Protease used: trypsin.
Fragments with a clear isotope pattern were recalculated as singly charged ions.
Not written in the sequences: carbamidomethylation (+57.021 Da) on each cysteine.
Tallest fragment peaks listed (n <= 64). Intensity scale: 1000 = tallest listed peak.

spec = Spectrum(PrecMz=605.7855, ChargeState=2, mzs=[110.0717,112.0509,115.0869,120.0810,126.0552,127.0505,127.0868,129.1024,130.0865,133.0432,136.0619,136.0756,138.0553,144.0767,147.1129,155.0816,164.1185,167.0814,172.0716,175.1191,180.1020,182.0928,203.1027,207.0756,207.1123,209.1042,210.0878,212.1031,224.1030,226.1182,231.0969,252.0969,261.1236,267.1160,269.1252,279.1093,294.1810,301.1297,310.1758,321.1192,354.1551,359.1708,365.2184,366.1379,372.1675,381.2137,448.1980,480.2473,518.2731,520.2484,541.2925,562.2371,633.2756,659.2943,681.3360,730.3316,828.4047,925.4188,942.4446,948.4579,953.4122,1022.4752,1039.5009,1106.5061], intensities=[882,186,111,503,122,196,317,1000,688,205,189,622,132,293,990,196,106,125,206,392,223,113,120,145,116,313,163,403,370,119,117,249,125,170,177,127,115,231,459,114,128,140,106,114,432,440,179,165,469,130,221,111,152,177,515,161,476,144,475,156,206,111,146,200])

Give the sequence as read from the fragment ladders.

The neutral mass of the precursor (m/z 605.7855, 2+) is 1209.556 Da.

y ladder (C-terminus first), start = water + proton (19.018):
y1 147.1129: +128.0951 = K
y2 310.1758: +163.0629 = Y
y3 381.2137: +71.0379 = A
y4 518.2731: +137.0594 = H
y5 681.3360: +163.0629 = Y
y6 828.4047: +147.0687 = F
y7 942.4446: +114.0399 = N
y8 1039.5009: +97.0563 = P
The gap from the last y ion to the whole peptide (MH+) is 171.06, which corresponds to perhaps G + N (order unknown)

In the b series, reading runs from the N-terminus and begins at a proton (1.007):
b2 172.0716: +171.0643 = perhaps G + N (order unknown)
b3 269.1252: +97.0536 = P

Putting the steps together: <gap 171.0643>PNFYHAYK. This is not a full sequence.

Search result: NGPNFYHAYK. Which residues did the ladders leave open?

NG accounts for the 171.0643 gap (calc. 171.064).
Calculated mass 1209.557 Da; observed 1209.556 Da.

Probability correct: 0.99
Explained peaks:
110.0717: H immonium
120.0810: F immonium
127.0868: internal-GP-CO
129.1024: y1-H2O
130.0865: y1-NH3
136.0756: Y immonium
144.0767: a2
147.1129: y1
155.0816: internal-GP
172.0716: b2
209.1042: internal-HA
212.1031: internal-PN
252.0969: b3-NH3
269.1252: b3
301.1297: internal-YH
310.1758: y2
359.1708: internal-PNF
366.1379: b4-NH3
372.1675: internal-YHA
381.2137: y3
448.1980: internal-FYH
518.2731: y4
520.2484: y8++
562.2371: internal-NFYH
659.2943: internal-PNFYH
681.3360: y5
730.3316: internal-PNFYHA
828.4047: y6
925.4188: y7-NH3
942.4446: y7
1022.4752: y8-NH3
1039.5009: y8